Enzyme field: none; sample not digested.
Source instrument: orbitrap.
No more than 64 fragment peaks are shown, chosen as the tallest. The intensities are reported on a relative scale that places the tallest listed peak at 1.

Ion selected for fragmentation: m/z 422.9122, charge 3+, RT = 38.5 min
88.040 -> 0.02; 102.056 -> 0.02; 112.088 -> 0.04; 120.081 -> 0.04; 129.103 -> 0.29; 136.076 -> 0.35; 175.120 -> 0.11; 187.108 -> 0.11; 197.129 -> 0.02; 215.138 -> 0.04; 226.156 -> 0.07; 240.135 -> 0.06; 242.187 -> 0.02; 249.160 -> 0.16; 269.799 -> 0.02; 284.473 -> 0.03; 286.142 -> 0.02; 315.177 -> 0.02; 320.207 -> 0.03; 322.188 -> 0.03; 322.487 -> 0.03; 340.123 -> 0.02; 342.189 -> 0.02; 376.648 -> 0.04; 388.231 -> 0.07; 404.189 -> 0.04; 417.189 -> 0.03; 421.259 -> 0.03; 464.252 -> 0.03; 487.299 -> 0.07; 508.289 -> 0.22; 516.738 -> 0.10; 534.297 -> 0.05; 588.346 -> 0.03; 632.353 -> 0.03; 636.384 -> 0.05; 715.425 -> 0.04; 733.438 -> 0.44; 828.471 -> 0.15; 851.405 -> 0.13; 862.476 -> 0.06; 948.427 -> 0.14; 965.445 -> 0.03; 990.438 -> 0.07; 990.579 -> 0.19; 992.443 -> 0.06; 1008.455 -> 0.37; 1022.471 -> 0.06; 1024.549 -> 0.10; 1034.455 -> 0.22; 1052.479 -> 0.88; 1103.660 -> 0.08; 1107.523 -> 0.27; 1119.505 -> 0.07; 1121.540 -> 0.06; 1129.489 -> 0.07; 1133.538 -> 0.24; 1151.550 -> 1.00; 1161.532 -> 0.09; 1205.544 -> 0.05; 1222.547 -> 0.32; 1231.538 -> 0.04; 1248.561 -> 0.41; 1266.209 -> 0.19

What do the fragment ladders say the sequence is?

The precursor's neutral mass is 1265.715 Da, given m/z 422.9122 and charge 3+.

Take water plus a proton (19.018) as the start and read the y series from the C-terminus:
y1 175.120: +156.102 = R
y2 322.188: +147.068 = F
y3 421.259: +99.071 = V
y4 508.289: +87.030 = S
y5 636.384: +128.095 = K
y6 733.438: +97.054 = P
y7 862.476: +129.038 = E
y8 990.579: +128.103 = K
y9 1103.660: +113.081 = L/I
Taking the last y ion from MH+ leaves 163.06 = Y

The peptide comes out as YIKEPKSVFR, calculated mass 1265.713 Da. The steps do not tell L from I, so the letters chosen there are not shown by the ladders.

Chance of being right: 0.99
What each peak is: 175.12 y1+, 322.19 y2+, 421.26 y3+, 508.29 y4+, 636.38 y5+, 733.44 y6+, 862.48 y7+, 990.58 y8+, 1103.66 y9+, 534.30 b4+, 715.43 y6-H2O+, 828.47 b7-H2O+, 249.16 a2+, 102.06 E immonium, 112.09 R-NH3 immonium, 120.08 F immonium, 136.08 Y immonium